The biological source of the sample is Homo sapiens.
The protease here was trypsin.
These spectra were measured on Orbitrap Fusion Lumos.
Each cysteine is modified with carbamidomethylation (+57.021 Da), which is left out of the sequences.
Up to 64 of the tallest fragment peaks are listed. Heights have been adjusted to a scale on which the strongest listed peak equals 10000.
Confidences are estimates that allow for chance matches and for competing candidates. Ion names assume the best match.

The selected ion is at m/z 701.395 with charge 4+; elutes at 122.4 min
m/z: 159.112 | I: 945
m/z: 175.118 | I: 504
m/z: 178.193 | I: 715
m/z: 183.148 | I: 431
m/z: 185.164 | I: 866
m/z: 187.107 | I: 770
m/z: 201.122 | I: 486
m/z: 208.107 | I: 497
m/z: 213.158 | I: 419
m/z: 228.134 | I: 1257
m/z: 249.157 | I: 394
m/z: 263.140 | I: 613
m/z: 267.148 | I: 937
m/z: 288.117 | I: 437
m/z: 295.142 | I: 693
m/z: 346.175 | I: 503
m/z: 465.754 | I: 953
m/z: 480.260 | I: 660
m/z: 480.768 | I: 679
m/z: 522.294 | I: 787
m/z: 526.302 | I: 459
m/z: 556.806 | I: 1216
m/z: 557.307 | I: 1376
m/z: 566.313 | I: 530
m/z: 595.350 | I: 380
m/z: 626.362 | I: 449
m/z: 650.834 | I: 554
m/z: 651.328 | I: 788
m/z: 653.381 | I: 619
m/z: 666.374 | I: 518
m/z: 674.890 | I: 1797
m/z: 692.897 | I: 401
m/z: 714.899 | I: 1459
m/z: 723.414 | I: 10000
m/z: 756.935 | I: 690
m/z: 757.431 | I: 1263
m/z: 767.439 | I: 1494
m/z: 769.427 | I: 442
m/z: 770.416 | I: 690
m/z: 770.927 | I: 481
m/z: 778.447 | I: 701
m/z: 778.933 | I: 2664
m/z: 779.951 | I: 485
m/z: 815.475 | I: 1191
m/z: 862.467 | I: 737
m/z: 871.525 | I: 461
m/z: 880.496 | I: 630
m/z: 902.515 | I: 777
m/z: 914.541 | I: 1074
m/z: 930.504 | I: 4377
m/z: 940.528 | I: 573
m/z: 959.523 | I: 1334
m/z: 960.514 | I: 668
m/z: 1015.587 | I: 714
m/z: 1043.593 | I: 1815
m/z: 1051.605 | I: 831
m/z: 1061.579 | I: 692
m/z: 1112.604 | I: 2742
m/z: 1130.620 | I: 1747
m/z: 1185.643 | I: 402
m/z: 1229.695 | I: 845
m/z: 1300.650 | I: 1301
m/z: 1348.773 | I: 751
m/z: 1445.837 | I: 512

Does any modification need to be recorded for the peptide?
Yes. What should be reported: citrullination on R22.

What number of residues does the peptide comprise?
24 amino acid residues.

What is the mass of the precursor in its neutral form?
A neutral mass of 2801.551 Da follows from (m/z − 1.00728) × 4.

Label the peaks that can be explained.
int SV-CO at 159.11 | y1+ at 175.12 | int VL-CO at 185.16 | int SV at 187.11 | int IS at 201.12 | int VL at 213.16 | int VQ at 228.13 | b3+ at 288.12 | b8++ at 465.75 | b9++ at 522.29 | y8++ at 526.30 | b10-H2O++ at 556.81 | b5+ at 557.31 | y10++ at 626.36 | y11-NH3++ at 666.37 | y11++ at 674.89 | y12-NH3++ at 714.90 | y12++ at 723.41 | b7+ at 767.44 | y13-H2O++ at 778.45 | y13-NH3++ at 778.93 | y6+ at 815.48 | y15++ at 880.50 | a8+ at 902.52 | y7+ at 914.54 | b8+ at 930.50 | a9+ at 1015.59 | b9+ at 1043.59 | y8+ at 1051.61 | b10-H2O+ at 1112.60 | b10+ at 1130.62 | b11+ at 1229.70 | y11+ at 1348.77 | y12+ at 1445.84

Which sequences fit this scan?
1. ATDLRPIYISVQPPSLHVLEQR(cit)LR [0.95]

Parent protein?
Guanylate kinase (GUK1, Q16774), residues 112 to 135.

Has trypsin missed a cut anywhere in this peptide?
It has none.